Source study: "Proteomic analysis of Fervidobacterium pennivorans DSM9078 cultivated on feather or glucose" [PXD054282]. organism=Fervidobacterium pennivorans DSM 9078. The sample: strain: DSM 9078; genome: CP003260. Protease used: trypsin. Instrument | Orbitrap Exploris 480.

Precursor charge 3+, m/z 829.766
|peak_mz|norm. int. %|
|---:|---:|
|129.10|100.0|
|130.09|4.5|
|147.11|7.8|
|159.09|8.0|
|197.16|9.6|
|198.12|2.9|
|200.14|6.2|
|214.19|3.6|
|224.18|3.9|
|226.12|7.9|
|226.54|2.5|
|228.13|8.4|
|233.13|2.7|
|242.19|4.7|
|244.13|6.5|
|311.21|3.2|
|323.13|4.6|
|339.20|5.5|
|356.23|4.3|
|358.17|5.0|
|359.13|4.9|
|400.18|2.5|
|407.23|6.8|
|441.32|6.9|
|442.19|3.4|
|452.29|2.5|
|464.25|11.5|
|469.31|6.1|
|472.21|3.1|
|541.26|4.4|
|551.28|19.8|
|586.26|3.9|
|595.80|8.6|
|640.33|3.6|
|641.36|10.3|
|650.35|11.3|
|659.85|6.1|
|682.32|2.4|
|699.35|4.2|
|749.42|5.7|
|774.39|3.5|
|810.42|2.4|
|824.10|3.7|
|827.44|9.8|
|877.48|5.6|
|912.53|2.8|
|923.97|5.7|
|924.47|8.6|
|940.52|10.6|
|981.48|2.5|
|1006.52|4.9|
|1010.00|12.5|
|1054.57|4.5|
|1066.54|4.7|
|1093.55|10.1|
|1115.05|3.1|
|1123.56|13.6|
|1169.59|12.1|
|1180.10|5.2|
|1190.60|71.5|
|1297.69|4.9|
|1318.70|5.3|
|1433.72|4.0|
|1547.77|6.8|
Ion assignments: 129.10 is y1-H2O; 130.09 is y1-NH3; 147.11 is y1; 159.09 is imm. W; 200.14 is int. IN-CO; 214.19 is a2; 224.18 is b2-H2O; 228.13 is int. IN; 242.19 is b2; 244.13 is int. DK; 339.20 is b3-NH3; 356.23 is b3; 358.17 is int. NDK; 359.13 is int. GDW; 407.23 is y3; 441.32 is a4; 442.19 is int. PSEQ; 452.29 is b4-NH3; 464.25 is y4; 469.31 is b4; 472.21 is int. IGDW; 541.26 is int. PSEQV; 551.28 is y5; 595.80 is y11++; 640.33 is int. PSEQVV; 641.36 is b6; 650.35 is y6; 659.85 is y12++; 749.42 is y7; 774.39 is y14++; 810.42 is b7-NH3; 824.10 is prec-NH3+++; 827.44 is b7; 877.48 is y8; 912.53 is a8; 923.97 is y16++; 924.47 is y16++ M+1; 940.52 is b8; 981.48 is y17++; 1006.52 is y9; 1010.00 is y18++; 1054.57 is b9; 1066.54 is y19++; 1093.55 is y10; 1115.05 is y20-NH3++; 1123.56 is y20++; 1169.59 is b10; 1180.10 is y21++; 1190.60 is y11; 1297.69 is b11; 1318.70 is y12; 1433.72 is y13; 1547.77 is y14
Assignment: KINIGDWINDKPSEQVVSGPYK, 0.99
Share of listed intensity explained: 92%
Bonds covered: 20 of 21
Source protein: ABC-type dipeptide transport system, periplasmic component (Ferpe_0409, H9UAK6)
Protein positions: 177-198
Taxon: Fervidobacterium pennivorans
Neutral mass: 2486.276 Da